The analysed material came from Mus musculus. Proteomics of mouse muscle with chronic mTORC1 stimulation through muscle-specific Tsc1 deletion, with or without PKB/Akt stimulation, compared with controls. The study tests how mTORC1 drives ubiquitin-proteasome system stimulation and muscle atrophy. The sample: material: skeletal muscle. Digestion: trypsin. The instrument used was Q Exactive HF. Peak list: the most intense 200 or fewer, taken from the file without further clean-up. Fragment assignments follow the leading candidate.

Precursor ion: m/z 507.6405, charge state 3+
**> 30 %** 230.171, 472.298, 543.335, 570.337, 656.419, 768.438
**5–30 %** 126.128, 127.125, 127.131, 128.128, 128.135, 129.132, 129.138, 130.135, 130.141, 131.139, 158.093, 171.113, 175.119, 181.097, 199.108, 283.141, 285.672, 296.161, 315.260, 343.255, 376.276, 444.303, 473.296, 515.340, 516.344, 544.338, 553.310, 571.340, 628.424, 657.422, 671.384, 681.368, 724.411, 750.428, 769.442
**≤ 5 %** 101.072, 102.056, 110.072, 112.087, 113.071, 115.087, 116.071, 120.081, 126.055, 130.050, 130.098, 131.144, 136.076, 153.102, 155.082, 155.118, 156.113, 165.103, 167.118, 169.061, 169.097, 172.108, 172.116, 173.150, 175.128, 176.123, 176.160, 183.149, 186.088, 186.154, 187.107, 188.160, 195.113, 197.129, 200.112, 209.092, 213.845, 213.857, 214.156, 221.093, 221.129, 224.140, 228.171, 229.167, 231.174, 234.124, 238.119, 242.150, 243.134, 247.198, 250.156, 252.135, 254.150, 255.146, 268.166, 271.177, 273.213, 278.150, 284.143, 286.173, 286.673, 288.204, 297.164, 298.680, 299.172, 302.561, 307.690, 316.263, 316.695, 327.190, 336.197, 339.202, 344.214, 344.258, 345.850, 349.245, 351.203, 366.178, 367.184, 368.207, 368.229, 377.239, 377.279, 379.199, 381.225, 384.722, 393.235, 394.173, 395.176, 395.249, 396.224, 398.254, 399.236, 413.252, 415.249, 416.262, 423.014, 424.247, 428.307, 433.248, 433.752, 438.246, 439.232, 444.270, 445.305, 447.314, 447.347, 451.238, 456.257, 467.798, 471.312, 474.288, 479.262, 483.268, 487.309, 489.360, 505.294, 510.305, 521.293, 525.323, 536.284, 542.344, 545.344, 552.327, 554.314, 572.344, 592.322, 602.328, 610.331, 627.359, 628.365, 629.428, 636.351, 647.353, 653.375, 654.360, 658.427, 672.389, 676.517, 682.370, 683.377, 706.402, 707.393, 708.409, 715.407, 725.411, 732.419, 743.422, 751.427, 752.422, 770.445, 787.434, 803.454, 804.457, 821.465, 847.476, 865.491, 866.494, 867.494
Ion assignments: 175.12 y(1) +R, 288.20 y(2) +L, 416.26 y(3) +Q, 570.34 y(5) +PG, 285.67 y(5)^2, 671.38 y(6) +T, 336.20 y(6)^2, 768.44 y(7) +P, 384.72 y(7)^2, 865.49 y(8) +P, 433.25 y(8)^2, 343.26 b(1) +[TMT6plex]-L, 472.30 b(2) +E, 543.34 b(3) +A, 656.42 b(4) +L, 158.09 y(1)-NH3, 271.18 y(2)-NH3, 398.25 y(3)-H2O, 399.24 y(3)-NH3, 456.26 y(4)-NH3, 553.31 y(5)-NH3, 653.38 y(6)-H2O, 654.36 y(6)-NH3, 327.19 y(6)-H2O^2, 750.43 y(7)-H2O, 847.48 y(8)-H2O, 424.25 y(8)-H2O^2, 525.32 b(3)-H2O, 315.26 a(1), 444.30 a(2), 515.34 a(3), 628.42 a(4), 155.08 int(PG), 167.12 int(PP-CO), 171.11 int(PT-CO), 181.10 int(PT-H2O), 186.09 int(GQ), 195.11 int(PP), 199.11 int(PT), 214.16 int(QL-CO), 242.15 int(QL), 278.15 int(PPT-H2O), 283.14 int(PGQ), 296.16 int(PPT), 299.17 int(GQL), 396.22 int(PGQL), 101.07 immonium Q, 102.06 immonium E, 112.09 immonium R-NH3, 230.17 tag ion, 126.13 reporter, 127.13 reporter, 127.13 reporter, 128.13 reporter, 128.14 reporter, 129.13 reporter, 129.14 reporter, 130.14 reporter, 130.14 reporter, 131.14 reporter, 131.14 reporter, 172.12 int(PT-CO) M+1, 176.12 y(1) M+1, 200.11 int(PT) M+1, 231.17 tag ion M+1, 284.14 int(PGQ) M+1, 286.17 y(5)^2 M+1, 286.67 y(5)^2 M+2, 297.16 int(PPT) M+1, 316.26 a(1) M+1, 344.26 b(1) M+1, 433.75 y(8)^2 M+1, 445.31 a(2) M+1, 473.30 b(2) M+1, 516.34 a(3) M+1, 544.34 b(3) M+1, 545.34 b(3) M+2, 554.31 y(5)-NH3 M+1, 571.34 y(5) M+1, 572.34 y(5) M+2, 629.43 a(4) M+1, 657.42 b(4) M+1, 658.43 b(4) M+2, 672.39 y(6) M+1, 751.43 y(7)-H2O M+1, 769.44 y(7) M+1, 770.45 y(7) M+2, 866.49 y(8) M+1, 867.49 y(8) M+2
First choice: [TMT6plex]-LEALPPTPGQLR - very strong
PTMs: a TMT 6/10/11-plex tag on the N-terminus
Formula: C66[13C]4H118N17[15N]O19
Theoretical neutral mass: 1519.8925 Da
Precursor error: +4.7 ppm
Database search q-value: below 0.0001
From protein: Transmembrane protein 65 (Tmem65, Q4VAE3)
Location: 98-109